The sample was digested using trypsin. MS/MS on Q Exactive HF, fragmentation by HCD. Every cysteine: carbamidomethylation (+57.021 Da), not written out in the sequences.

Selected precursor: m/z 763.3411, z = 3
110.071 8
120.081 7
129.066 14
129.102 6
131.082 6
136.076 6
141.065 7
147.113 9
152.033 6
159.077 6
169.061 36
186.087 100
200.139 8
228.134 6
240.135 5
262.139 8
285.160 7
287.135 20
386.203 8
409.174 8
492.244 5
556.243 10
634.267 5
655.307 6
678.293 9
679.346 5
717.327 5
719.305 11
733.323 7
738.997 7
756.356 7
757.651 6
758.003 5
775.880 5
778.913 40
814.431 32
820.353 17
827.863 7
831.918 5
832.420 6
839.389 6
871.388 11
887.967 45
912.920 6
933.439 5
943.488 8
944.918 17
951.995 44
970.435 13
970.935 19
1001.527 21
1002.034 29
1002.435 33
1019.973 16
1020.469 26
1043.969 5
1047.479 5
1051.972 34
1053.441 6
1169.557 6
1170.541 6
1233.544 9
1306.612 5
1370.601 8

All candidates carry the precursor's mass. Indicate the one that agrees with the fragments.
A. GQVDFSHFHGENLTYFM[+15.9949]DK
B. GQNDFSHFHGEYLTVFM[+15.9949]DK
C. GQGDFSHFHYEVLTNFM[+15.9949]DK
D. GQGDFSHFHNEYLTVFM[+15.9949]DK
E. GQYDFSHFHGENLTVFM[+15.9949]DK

GQVDFSHFHGENLTYFM[+15.9949]DK, option A.

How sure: very strong, 99%
Annotation:
110.071 imm(H)
120.081 imm(F)
129.102 y1-H2O
136.076 imm(Y)
147.113 y1
169.061 b2-NH3
186.087 b2
200.139 int(QV-CO)
228.134 int(QV)
262.139 y2
285.160 b3
409.174 y3
492.244 y4-CH4SO
556.243 y4
655.307 y5-CH4SO
678.293 b12^2
719.305 y5
756.356 y6-CH4SO
820.353 y6
827.863 y13^2
839.389 y14-CH4SO^2
871.388 y14^2
912.920 y15-CH4SO^2
933.439 y7
944.918 y15^2
970.435 y16-CH4SO^2
970.935 y16-CH4SO^2 iso1
1002.435 y16^2
1019.973 y17-CH4SO^2
1020.469 y17-CH4SO^2 iso1
1047.479 y8
1051.972 y17^2
1233.544 y10
1306.612 y11-CH4SO
1370.601 y11